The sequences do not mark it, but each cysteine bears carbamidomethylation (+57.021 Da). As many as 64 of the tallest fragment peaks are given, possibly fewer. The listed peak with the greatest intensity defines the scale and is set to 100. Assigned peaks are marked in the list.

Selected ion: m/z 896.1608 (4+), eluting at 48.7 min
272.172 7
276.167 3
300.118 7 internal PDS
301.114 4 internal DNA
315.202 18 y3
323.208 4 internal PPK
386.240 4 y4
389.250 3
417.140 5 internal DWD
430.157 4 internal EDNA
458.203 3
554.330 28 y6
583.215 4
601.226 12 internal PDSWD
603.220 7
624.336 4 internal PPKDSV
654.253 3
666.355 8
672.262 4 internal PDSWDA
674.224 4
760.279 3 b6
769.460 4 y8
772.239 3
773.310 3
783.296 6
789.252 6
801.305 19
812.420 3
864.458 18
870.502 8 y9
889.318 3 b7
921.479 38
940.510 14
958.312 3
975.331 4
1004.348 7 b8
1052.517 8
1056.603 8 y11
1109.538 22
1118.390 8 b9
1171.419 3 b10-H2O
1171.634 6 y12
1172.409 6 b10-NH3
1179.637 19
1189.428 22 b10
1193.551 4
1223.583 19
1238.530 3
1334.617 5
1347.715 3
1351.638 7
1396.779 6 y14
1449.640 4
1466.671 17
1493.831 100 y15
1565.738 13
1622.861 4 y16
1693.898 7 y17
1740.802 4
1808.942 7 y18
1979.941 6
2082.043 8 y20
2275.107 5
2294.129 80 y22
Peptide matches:
1. VDWDDEEDNAVPDSWDAEPPKDSVTSKPAAPAK, very strong, 99%
Chemical formula: C155H229N39O59
Theoretical neutral mass: 3580.6118 Da
Matched intensity: 57%
Backbone bonds with an ion: 19 of 32
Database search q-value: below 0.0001
Species: Schistosoma mansoni
Neutral mass: 3580.614 Da
Order taken from the database: V1-E6, P12-D13, S14-W15, P20-K21, S23-V24, S26-K27, P28-A29, P31-K33

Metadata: The sample analysed here came from Schistosoma mansoni. Sample conditions: material: esophageal fragment; time: adult, 45 days after mouse infection. enzyme=trypsin.